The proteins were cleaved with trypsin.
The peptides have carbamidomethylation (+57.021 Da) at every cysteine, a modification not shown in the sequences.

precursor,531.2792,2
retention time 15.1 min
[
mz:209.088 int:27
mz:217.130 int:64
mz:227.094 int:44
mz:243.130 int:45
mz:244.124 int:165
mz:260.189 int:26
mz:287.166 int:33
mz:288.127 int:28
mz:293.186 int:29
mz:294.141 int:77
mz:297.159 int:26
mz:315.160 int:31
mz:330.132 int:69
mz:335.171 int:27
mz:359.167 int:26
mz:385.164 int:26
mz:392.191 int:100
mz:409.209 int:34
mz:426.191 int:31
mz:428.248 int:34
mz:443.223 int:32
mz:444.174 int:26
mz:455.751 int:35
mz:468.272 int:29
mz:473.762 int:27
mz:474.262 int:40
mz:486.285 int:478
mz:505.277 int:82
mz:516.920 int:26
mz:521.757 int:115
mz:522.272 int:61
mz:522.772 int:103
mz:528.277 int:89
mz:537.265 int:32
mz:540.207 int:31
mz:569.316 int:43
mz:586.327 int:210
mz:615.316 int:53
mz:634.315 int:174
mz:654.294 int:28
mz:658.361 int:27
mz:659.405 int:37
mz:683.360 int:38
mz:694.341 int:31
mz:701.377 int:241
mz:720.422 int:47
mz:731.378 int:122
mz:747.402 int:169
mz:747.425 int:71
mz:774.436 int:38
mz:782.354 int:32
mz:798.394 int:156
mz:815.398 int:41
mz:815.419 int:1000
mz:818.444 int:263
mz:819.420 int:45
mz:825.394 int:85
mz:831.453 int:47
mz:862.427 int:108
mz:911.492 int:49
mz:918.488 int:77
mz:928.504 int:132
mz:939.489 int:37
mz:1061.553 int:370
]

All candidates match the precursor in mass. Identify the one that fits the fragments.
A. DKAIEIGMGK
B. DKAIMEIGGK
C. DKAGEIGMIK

The answer is A, DKAIEIGMGK. b and y ions matched in the spectrum: 8 for A, 5 for B and 3 for C.

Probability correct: 99%
What each peak is:
y3: 335.171
y4: 392.191
y5: 505.277
y6: 634.315
y7: 747.402
y8: 818.444
y9^2+: 473.762
b2: 244.124
b3: 315.160
b4: 428.248
y9-H2O: 928.504
b3-H2O: 297.159
a3: 287.166
precursor-H2O^2+: 522.272
precursor-NH3^2+: 522.772
precursor: 1061.553